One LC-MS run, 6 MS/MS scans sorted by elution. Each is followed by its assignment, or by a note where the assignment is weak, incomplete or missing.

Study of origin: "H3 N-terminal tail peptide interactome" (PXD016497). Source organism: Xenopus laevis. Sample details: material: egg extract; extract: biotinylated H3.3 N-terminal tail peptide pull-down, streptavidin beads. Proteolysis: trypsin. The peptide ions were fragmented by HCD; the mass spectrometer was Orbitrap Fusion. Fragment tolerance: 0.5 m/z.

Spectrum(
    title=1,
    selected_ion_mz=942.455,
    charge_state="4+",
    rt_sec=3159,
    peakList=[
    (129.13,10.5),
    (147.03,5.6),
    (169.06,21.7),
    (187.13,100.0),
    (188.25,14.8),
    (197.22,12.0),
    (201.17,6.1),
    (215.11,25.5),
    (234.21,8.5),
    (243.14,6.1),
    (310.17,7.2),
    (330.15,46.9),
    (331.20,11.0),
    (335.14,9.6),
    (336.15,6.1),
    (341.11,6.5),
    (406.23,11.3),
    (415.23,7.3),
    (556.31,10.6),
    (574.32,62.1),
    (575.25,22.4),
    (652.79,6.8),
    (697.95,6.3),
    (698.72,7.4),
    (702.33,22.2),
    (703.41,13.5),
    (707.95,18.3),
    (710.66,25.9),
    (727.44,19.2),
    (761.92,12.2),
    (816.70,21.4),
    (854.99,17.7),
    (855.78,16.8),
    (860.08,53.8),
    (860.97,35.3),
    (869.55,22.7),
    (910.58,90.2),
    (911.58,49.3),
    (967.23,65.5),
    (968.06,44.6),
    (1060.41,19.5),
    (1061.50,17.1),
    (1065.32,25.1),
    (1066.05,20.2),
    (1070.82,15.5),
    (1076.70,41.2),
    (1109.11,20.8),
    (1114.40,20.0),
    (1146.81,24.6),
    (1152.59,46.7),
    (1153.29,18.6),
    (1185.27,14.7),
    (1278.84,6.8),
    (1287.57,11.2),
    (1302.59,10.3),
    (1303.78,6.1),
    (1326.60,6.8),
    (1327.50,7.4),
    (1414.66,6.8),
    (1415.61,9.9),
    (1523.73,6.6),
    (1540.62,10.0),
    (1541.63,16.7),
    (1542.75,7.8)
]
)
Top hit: TIDLGAAAHYTGDQGS(+79.97)PVLTSSNQNQASTVKPAATSK
Match confidence: 75%
Other possibilities: TIDLGAAAHYT(+79.97)GDQGSPVLTSSNQNQASTVKPAATSK, 5%
Fragment assignments under the best match:
m/z 147.03: y1
m/z 234.21: y2
m/z 335.14: y3
m/z 406.23: y4
m/z 574.32: y6
m/z 702.33: y7
m/z 1302.59: y13
m/z 860.08: y17^2
m/z 910.58: y18^2
m/z 967.23: y19^2
m/z 710.66: y21^3
m/z 1327.50: y26^2
m/z 1109.11: y33^3
m/z 1146.81: y34^3
m/z 215.11: b2
m/z 330.15: b3
m/z 1114.40: b11
m/z 1414.66: b14
m/z 707.95: b14^2
m/z 129.13: y1-H2O
m/z 556.31: y6-H2O
m/z 1540.62: b16-H3PO4
m/z 187.13: a2
m/z 415.23: a4
m/z 1065.32: y21^2 or b31^3
m/z 575.25: y6 isotope
m/z 1303.78: y13 isotope

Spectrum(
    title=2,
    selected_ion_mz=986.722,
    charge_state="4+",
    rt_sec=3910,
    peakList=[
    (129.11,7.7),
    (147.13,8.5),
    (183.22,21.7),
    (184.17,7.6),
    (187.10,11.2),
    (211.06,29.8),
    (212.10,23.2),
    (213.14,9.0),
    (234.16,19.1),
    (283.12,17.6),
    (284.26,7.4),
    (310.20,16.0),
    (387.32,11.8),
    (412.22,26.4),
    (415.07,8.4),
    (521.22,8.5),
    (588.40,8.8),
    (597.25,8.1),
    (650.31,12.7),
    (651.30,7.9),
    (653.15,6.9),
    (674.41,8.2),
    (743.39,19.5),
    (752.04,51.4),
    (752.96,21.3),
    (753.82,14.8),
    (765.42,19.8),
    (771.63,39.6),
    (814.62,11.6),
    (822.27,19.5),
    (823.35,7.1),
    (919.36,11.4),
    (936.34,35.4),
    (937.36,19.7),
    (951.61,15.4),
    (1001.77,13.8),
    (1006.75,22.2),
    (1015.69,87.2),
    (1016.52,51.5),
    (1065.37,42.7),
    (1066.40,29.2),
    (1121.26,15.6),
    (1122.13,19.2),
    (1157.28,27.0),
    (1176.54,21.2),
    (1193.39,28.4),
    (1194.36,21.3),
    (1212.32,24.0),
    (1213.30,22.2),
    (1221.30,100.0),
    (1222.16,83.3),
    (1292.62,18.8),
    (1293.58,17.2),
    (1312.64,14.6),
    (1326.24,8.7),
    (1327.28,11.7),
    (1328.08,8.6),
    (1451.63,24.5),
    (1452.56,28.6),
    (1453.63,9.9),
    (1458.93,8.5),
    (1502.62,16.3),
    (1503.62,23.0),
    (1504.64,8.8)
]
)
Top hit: EFGVQIKFPDREETPQGAPNAEPLVQENGDEGTESK selected as M+1
Match confidence: 90%
Fragment assignments:
m/z 147.13: y1
m/z 234.16: y2
m/z 521.22: y5
m/z 650.31: y6
m/z 765.42: y7
m/z 822.27: y8
m/z 936.34: y9
m/z 1065.37: y10
m/z 1193.39: y11
m/z 597.25: y11^2
m/z 1292.62: y12
m/z 1502.62: y14
m/z 752.04: y14^2
m/z 674.41: b6
m/z 951.61: b16^2
m/z 1015.69: b18^2
m/z 1121.26: b20^2
m/z 771.63: b21^3
m/z 1221.30: b22^2
m/z 814.62: b22^3
m/z 1326.24: b24^2
m/z 129.11: y1-H2O
m/z 919.36: y9-NH3
m/z 415.07: b4-H2O
m/z 1212.32: b22-H2O^2
m/z 823.35: y8 isotope
m/z 937.36: y9 isotope
m/z 1066.40: y10 isotope
m/z 1194.36: y11 isotope
m/z 1293.58: y12 isotope

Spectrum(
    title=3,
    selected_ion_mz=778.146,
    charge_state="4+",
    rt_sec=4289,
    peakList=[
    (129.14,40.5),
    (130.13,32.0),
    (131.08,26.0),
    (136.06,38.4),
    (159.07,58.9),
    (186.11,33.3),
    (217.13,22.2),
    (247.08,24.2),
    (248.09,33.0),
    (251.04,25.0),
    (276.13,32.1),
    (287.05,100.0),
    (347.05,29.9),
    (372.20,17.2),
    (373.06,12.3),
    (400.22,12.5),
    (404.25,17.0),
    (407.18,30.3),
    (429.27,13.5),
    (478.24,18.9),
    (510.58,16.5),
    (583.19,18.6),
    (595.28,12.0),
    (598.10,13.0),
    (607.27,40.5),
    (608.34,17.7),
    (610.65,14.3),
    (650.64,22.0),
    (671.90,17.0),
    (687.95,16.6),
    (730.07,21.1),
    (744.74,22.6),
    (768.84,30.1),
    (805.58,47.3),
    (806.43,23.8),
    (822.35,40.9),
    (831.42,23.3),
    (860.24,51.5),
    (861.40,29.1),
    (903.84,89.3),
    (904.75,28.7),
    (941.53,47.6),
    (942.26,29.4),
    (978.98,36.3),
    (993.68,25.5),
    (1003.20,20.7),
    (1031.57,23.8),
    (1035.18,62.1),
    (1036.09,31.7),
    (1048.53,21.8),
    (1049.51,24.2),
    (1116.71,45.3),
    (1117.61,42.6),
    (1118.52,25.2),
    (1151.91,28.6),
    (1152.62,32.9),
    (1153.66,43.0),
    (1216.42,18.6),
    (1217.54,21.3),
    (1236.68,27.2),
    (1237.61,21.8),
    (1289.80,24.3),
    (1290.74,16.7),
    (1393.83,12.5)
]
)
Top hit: TGQIMFQAYGDKQGPLHGMLINTPYVTK selected as M+1
Match confidence: 60%
Other possibilities: TGQIMFQ(+0.98)AYGDKQGPLHGMLINTPYVTK, 20%
Fragment assignments under the best match:
m/z 248.09: y2
m/z 347.05: y3
m/z 607.27: y5
m/z 822.35: y7
m/z 1048.53: y9
m/z 1236.68: y11
m/z 1035.18: y19^2
m/z 1116.71: y20^2
m/z 744.74: y20^3
m/z 1151.91: y21^2
m/z 1216.42: y22^2
m/z 1289.80: y23^2
m/z 903.84: y24^3
m/z 941.53: y25^3
m/z 1003.20: y27^3
m/z 159.07: b2
m/z 287.05: b3
m/z 400.22: b4
m/z 372.20: a4
m/z 860.24: y23^3 or b8-NH3
m/z 136.06: immonium Y
m/z 608.34: y5 isotope
m/z 1237.61: y11 isotope

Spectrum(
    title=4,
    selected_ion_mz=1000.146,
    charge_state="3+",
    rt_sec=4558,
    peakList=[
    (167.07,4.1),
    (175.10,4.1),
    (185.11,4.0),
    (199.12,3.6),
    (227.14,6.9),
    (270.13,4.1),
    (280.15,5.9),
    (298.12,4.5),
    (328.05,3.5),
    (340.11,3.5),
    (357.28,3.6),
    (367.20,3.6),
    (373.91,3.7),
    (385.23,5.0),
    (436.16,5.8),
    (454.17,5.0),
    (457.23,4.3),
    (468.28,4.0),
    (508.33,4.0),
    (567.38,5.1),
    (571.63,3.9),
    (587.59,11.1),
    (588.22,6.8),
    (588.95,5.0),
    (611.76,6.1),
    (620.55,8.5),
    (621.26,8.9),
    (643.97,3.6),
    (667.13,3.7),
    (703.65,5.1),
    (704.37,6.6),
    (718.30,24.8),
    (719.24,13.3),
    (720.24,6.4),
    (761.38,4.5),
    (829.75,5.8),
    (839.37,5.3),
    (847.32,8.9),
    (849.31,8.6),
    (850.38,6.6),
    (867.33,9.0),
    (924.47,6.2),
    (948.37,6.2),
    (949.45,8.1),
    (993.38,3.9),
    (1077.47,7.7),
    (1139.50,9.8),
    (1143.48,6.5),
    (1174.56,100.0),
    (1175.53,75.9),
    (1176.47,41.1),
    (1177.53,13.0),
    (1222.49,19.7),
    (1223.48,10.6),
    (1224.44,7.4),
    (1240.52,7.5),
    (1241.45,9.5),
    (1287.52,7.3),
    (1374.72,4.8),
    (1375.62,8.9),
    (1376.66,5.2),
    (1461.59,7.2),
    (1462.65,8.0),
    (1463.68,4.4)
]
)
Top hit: RNS(+79.97)QTSLGSQTPSLSSLPETEPLTTMR
Match confidence: 65%
Other possibilities: RNSQT(+79.97)SLGSQTPSLSSLPETEPLTTMR, 30%
Fragment assignments under the best match:
m/z 175.10: y1
m/z 508.33: y4
m/z 621.26: y5
m/z 718.30: y6
m/z 847.32: y7
m/z 948.37: y8
m/z 1077.47: y9
m/z 1174.56: y10
m/z 587.59: y10^2
m/z 1374.72: y12
m/z 1461.59: y13
m/z 667.13: b5
m/z 867.33: b7
m/z 924.47: b8
m/z 1139.50: b10
m/z 1240.52: b11
m/z 340.11: b3-H3PO4
m/z 468.28: b4-H3PO4
m/z 849.31: b7-H2O
m/z 385.23: b7-H3PO4^2
m/z 993.38: b9-H2O
m/z 457.23: b9-H3PO4^2
m/z 1222.49: b11-H2O
m/z 571.63: b11-H3PO4^2
m/z 620.55: b12-H3PO4^2 or b11^2
m/z 719.24: y6 isotope
m/z 1175.53: y10 isotope
m/z 1462.65: y13 isotope

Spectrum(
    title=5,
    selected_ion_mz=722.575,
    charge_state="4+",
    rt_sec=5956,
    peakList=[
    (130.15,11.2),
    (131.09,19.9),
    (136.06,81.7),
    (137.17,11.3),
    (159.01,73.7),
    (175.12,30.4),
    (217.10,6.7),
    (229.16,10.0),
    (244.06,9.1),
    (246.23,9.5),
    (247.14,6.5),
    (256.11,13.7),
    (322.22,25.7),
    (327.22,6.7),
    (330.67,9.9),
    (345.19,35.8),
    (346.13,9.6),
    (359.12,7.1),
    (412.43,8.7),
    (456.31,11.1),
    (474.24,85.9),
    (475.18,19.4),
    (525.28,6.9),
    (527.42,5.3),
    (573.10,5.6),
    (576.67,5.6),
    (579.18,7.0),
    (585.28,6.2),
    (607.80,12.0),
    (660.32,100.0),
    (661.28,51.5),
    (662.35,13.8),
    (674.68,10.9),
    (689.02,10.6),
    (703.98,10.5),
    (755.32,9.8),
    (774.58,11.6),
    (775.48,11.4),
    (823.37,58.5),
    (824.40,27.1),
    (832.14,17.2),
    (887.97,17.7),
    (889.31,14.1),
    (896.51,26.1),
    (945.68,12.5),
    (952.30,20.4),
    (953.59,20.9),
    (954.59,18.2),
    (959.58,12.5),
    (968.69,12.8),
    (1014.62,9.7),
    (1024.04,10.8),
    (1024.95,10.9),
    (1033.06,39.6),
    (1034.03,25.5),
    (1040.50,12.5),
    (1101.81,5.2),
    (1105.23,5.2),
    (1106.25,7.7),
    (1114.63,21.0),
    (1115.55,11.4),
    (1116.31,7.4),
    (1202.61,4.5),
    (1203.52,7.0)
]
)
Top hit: GTDQDTGIQLEKVFDYSEYWEVAR + a calcium ion in place of two protons (+37.947 Da) (site open)
Match confidence: 90%
Fragment assignments:
m/z 175.12: y1
m/z 345.19: y3
m/z 474.24: y4
m/z 660.32: y5
m/z 330.67: y5^2
m/z 823.37: y6
m/z 412.43: y6^2
m/z 952.30: y7
m/z 1202.61: y9
m/z 607.80: y14^3
m/z 968.69: b17^2
m/z 1033.06: b18^2
m/z 1114.63: b19^2
m/z 327.22: y3-H2O
m/z 456.31: y4-H2O
m/z 256.11: b3-H2O
m/z 959.58: b17-H2O^2
m/z 1024.04: b18-H2O^2
m/z 131.09: a2
m/z 246.23: y2 or a3
m/z 136.06: immonium Y
m/z 475.18: y4 isotope
m/z 661.28: y5 isotope
m/z 824.40: y6 isotope

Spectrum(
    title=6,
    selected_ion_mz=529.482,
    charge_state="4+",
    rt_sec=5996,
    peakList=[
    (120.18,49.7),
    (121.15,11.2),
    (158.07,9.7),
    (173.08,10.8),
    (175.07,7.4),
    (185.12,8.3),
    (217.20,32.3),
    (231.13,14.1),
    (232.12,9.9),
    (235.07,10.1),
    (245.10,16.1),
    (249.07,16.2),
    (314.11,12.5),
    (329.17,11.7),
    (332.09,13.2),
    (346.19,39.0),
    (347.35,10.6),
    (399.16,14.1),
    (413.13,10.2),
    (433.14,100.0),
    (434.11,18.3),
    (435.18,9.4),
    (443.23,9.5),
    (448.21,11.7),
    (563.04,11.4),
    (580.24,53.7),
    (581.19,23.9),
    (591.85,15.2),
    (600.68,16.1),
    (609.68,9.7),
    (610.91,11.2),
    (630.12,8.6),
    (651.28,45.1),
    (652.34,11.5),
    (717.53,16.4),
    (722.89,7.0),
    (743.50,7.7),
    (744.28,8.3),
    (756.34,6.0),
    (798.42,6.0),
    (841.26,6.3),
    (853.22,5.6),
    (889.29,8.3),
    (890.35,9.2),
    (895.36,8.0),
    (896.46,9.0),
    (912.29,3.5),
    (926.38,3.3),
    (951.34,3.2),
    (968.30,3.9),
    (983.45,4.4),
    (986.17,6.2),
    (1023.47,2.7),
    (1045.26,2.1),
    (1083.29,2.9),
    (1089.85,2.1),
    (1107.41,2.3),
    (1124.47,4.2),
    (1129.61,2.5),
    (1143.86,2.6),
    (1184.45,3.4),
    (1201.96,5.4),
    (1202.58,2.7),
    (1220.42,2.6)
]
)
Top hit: EFSIESGDPFSPFAFSNGR and an aluminium ion in place of three protons (+23.958 Da), position not fixed by the fragments
Match confidence: 90%
Fragment assignments:
m/z 175.07: y1
m/z 232.12: y2
m/z 346.19: y3
m/z 433.14: y4
m/z 217.20: y4^2
m/z 580.24: y5
m/z 651.28: y6
m/z 798.42: y7
m/z 895.36: y8
m/z 448.21: y8^2
m/z 1129.61: y10
m/z 743.50: y14^2
m/z 630.12: b5
m/z 889.29: b8
m/z 1220.42: b11
m/z 610.91: b11^2
m/z 158.07: y1-NH3
m/z 329.17: y3-NH3
m/z 756.34: b7-H2O
m/z 968.30: b9-H2O
m/z 120.18: immonium F
m/z 434.11: y4 isotope
m/z 581.19: y5 isotope
m/z 652.34: y6 isotope